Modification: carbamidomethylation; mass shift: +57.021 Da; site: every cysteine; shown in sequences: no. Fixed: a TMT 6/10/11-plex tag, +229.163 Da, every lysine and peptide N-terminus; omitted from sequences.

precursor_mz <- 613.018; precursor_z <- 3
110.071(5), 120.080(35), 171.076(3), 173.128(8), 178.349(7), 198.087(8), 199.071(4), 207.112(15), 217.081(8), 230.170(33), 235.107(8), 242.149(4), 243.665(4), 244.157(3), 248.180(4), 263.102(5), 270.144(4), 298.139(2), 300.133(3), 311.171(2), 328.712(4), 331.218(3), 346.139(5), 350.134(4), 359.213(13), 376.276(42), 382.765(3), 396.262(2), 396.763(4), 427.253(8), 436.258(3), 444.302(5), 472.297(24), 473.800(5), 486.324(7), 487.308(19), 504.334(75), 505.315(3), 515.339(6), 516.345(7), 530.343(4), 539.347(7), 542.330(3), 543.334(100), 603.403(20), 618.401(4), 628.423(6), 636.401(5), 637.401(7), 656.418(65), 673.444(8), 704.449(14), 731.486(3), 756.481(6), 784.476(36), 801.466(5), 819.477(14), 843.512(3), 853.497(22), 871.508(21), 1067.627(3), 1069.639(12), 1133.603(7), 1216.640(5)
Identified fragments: 376.276 is y1 | 504.334 is y2 | 603.403 is y3 | 704.449 is y4 | 819.477 is y5 | 359.213 is b1 | 472.297 is b2 | 543.334 is b3 | 656.418 is b4 | 784.476 is b5 | 871.508 is b6 | 1133.603 is b8 | 486.324 is y2-H2O | 487.308 is y2-NH3 | 244.157 is y2-NH3 2+ | 801.466 is y5-H2O | 853.497 is b6-H2O | 1216.640 is b9-H2O | 331.218 is a1 | 444.302 is a2 | 515.339 is a3 | 628.423 is a4 | 756.481 is a5 | 843.512 is a6 | 199.071 is DT-H2O internal | 207.112 is SF-CO internal | 217.081 is DT internal | 235.107 is SF internal | 242.149 is LQ internal | 263.102 is FD internal | 350.134 is SFD internal | 120.080 is imm(F) | 230.170 is whole tag
Peptide call: ELALQSFDTVQK
How sure: 0.99
Close rivals: none
Formula: C77[13C]8H139N17[15N]2O25
Calculated monoisotopic mass: 1836.0399 Da
Matched intensity: 81%
Cleavages seen: 11 of 11
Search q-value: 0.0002
Stretches of unproven order: none

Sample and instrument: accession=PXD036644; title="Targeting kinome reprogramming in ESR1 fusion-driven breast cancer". Species in the dataset: Homo sapiens and Mus musculus. Sample conditions: material: patient-derived xenograft tumor; clinical group: ER-positive breast cancer; fraction: 05. Digestion: trypsin. MS2 spectra: HCD, acquired on LTQ Orbitrap.